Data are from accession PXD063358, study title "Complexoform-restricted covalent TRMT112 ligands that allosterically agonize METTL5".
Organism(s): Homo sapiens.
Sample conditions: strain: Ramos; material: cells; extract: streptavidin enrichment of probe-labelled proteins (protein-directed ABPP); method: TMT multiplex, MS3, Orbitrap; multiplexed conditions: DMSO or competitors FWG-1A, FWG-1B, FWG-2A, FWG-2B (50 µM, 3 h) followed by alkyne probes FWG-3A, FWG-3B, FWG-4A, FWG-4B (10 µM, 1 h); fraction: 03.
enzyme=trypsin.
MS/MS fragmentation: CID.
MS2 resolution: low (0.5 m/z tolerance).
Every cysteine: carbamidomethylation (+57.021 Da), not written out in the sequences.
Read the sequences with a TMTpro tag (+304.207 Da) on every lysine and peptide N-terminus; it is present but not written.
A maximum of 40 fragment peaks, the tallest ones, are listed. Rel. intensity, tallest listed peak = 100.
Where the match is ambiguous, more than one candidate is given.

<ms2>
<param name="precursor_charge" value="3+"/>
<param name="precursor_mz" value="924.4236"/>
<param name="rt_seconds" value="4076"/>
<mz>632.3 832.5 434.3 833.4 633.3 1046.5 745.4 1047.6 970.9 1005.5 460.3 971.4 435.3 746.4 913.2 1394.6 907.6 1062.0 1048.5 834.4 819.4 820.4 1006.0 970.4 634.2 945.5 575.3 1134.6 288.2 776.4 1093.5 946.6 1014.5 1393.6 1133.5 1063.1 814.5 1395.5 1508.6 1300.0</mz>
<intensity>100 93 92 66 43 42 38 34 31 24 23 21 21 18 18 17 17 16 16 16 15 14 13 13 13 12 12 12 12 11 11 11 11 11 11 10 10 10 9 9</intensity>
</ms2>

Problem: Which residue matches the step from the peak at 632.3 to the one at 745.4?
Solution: A residue mass of 113.1, that of leucine or isoleucine (L/I), matches the observed gap of 113.1.

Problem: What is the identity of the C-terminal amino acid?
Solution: The residue is arginine (R).

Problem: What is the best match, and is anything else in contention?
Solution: EPCQVQSCQEEM(+15.99)ISLGDGDIR 99%

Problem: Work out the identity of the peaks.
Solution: 288.2 = y2, 434.3 = b1, 435.3 = b1+i, 460.3 = y4, 575.3 = y5, 632.3 = y6, 633.3 = y6+i, 745.4 = y7, 746.4 = y7+i, 814.5 = y8-H2O, 819.4 = b4, 832.5 = y8, 945.5 = y9, 970.9 = b13²⁺, 1046.5 = b6, 1047.6 = b6+i, 1133.5 = b7

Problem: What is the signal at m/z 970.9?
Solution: The peak at m/z 970.9 belongs to b13²⁺, i.e. the first 13 residues (EPCQVQSCQEEMI), charge 2+.

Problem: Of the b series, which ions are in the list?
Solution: b1, b4, b6, b7 and b13.